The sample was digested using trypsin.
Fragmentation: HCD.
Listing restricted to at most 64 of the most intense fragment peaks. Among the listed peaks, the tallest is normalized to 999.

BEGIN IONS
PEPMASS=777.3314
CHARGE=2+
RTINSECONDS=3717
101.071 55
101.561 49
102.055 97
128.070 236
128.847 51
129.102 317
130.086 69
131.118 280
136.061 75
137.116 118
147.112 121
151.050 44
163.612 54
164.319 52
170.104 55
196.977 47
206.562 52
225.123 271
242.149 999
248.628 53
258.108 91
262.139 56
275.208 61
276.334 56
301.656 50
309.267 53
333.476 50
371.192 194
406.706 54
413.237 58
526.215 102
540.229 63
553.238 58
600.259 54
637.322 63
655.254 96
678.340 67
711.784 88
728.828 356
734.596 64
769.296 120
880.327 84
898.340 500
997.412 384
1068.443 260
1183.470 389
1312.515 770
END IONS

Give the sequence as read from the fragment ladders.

Taking the precursor at m/z 777.3314 with its charge of 2+, we get a neutral mass of 1552.648 Da.

y ions: C-terminus first, starting mass water plus a proton (19.018):
y1 147.112: +128.094 = K
y2 262.139: +115.027 = D
y4 540.229: +278.090 = maybe D + Y, or F + M, or M + M(+15.99); order not shown
y5 655.254: +115.025 = D
y6 769.296: +114.042 = N
y7 898.340: +129.044 = E
y8 997.412: +99.072 = V
y9 1068.443: +71.031 = A
y10 1183.470: +115.027 = D
y11 1312.515: +129.045 = E
From the end of the y ladder to the whole peptide (MH+): 241.14 = maybe L/I + Q; order not shown

From the N-terminus, the b series, with one proton (1.007) as its origin:
b2 242.149: +241.142 = maybe L/I + Q; order not shown
b3 371.192: +129.043 = E

These steps get as far as [241.142]EDAVEND[278.090]DK, leaving the gaps open.

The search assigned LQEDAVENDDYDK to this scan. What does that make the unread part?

The gap of 241.142 is LQ, calculated 241.143.
The gap of 278.090 is DY, calculated 278.090.
The whole peptide comes to 1552.653 Da, against 1552.648 measured.

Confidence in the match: near certain
Fragment ions: [(101.07, "imm Q"), (102.06, "imm E"), (129.10, "y1-18"), (130.09, "y1-17"), (147.11, "y1"), (225.12, "b2-17"), (242.15, "b2"), (258.11, "internal QE"), (262.14, "y2"), (371.19, "b3"), (526.22, "y9-17(2+)"), (540.23, "y4"), (655.25, "y5"), (711.78, "y12-18(2+)"), (769.30, "y6"), (880.33, "y7-18"), (898.34, "y7"), (997.41, "y8"), (1068.44, "y9"), (1183.47, "y10"), (1312.52, "y11")]